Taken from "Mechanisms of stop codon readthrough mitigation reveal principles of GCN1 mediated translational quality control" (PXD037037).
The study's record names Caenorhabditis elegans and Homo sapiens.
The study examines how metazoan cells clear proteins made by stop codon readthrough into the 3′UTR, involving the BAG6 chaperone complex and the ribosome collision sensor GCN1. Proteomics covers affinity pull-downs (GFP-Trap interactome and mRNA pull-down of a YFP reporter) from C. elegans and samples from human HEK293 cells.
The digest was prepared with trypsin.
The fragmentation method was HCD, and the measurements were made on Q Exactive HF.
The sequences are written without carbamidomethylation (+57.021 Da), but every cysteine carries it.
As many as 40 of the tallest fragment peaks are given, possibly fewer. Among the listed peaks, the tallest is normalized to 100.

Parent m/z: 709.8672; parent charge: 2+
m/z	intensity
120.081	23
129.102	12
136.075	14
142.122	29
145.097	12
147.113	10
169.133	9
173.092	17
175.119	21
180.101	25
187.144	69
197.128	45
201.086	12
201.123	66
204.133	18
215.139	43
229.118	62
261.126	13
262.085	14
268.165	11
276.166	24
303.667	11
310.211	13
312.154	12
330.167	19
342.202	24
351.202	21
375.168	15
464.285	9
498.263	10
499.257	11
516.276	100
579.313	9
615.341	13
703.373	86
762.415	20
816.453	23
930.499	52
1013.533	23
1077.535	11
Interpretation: DLLM[+15.9949]NLGQEITR
Match confidence: near certain, 99%
Modifications: oxidation on M4
Elemental formula: C59H103N17O21S
Explained intensity: 39%
Backbone bonds with an ion: 7 of 11
Protein match: mRNA export factor GLE1 (GLE1, Q53GS7)
Location: 320-331
Species: Homo sapiens
Precursor neutral mass: 1417.720 Da
Residues whose order the peaks leave open: D1-L2, G7-I10
Ions assigned:
  175.119 y1
  201.123 a2
  229.118 b2
  276.166 y2
  342.202 b3
  375.168 int. LM[+15.9949]N
  703.373 y6
  816.453 y7
  930.499 y8
  1013.533 y9-64
  1077.535 y9